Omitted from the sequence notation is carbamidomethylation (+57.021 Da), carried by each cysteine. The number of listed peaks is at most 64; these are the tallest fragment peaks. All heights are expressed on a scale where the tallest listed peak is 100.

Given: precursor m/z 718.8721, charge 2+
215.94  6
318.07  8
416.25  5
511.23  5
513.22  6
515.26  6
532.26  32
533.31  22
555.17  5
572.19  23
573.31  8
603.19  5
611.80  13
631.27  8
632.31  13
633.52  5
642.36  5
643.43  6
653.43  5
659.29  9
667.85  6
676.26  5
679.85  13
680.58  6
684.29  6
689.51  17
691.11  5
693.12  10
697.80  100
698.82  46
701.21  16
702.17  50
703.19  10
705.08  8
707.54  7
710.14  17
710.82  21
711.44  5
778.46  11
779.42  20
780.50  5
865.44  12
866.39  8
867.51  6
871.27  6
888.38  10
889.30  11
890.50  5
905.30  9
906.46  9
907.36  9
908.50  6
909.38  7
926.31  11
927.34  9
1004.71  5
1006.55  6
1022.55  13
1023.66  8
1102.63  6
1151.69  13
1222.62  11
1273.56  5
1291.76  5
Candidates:
1. NTAWVSFDGRKR | 90%
Mods: none
Formula: C63H97N21O18
Theoretical neutral mass: 1435.7320 Da
Error: -1.7 ppm
Matched intensity: 15%
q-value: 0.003
Measured neutral mass: 1435.730 Da
Stretches of unproven order: N1-T2, A3-V5, F7-R12
Fragment matches:
778.46 y6
865.44 y7 +S
611.80 y10^2+ +AWV
215.94 b2 +NT
572.19 b5 +AWV
659.29 b6 +S
555.17 b5-NH3
642.36 b6-NH3
710.14 precursor-H2O^2+
573.31 b5 isotope
866.39 y7 isotope

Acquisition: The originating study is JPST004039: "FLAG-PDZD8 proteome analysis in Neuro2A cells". The sample material stems from Mus musculus. The study identifies proteins that associate with PDZD8 in mouse Neuro2A cells. FLAG-PDZD8 complexes were immunopurified from cells stably expressing FLAG-PDZD8 or a control vector, separated by SDS-PAGE and analysed by shotgun proteomics, with proteins found in the control subtracted. The sample: strain: Neuro2A; material: cells; extract: anti-FLAG immunoprecipitate. Proteins were subjected to digestion with trypsin. The instrument was LTQ Orbitrap. The fragment scans are low resolution (about ±0.5 m/z).